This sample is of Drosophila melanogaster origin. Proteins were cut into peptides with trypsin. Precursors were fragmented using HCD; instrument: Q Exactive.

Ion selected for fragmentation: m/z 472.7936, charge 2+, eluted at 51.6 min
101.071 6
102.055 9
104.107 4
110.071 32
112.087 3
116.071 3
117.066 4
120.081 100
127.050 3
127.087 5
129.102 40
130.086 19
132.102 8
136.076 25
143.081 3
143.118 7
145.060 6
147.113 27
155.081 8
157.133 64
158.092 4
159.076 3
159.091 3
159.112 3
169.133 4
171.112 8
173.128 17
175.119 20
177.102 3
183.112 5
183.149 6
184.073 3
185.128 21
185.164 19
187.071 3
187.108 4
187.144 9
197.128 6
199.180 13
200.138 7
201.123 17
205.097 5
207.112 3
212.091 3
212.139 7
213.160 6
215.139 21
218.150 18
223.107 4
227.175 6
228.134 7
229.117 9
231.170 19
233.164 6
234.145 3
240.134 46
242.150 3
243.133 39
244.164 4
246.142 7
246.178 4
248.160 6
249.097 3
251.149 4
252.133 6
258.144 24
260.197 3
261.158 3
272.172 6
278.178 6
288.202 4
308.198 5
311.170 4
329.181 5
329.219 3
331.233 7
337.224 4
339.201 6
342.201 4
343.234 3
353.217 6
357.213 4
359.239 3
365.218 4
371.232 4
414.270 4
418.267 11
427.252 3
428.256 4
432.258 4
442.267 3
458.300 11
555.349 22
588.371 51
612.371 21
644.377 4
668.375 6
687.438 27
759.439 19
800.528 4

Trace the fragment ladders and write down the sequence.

Precursor neutral mass is 943.573 Da (m/z 472.7936, charge state 2+).

Starting from water plus a proton (19.018), the y series reads from the C-terminus:
y1 147.113: +128.095 = K
y2 218.150: +71.037 = A
y3 331.233: +113.083 = L/I
y4 418.267: +87.034 = S
y6 588.371: +170.104 = a gap (could be A + V, or G + L/I, in either order)
y7 687.438: +99.067 = V
y8 800.528: +113.090 = L/I
End of the y ladder to MH+: 144.05 = a gap (could be G + S, in either order)

b ladder from the N-terminus, baseline proton = 1.007:
b2 145.060: +144.053 = a gap (could be G + S, in either order)
b3 258.144: +113.084 = L/I
b4 357.213: +99.069 = V

That gives [gap 144.053]LV[gap 170.104]SLAK; these steps do not settle the rest. Mass does not tell L from I, so L stands for either.

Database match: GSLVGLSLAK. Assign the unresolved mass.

GS weighs 144.053, for the gap of 144.053.
GL weighs 170.106, for the gap of 170.104.
Peptide mass: 943.570 Da (calculated).

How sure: confident
Annotated peaks:
147.113: y1
218.150: y2
331.233: y3
418.267: y4
588.371: y6
687.438: y7
800.528: y8
145.060: b2
258.144: b3
357.213: b4
129.102: y1-H2O
130.086: y1-NH3
200.138: y2-H2O
201.123: y2-NH3
127.050: b2-H2O
240.134: b3-H2O
339.201: b4-H2O
117.066: a2
329.219: a4
371.232: int GLSL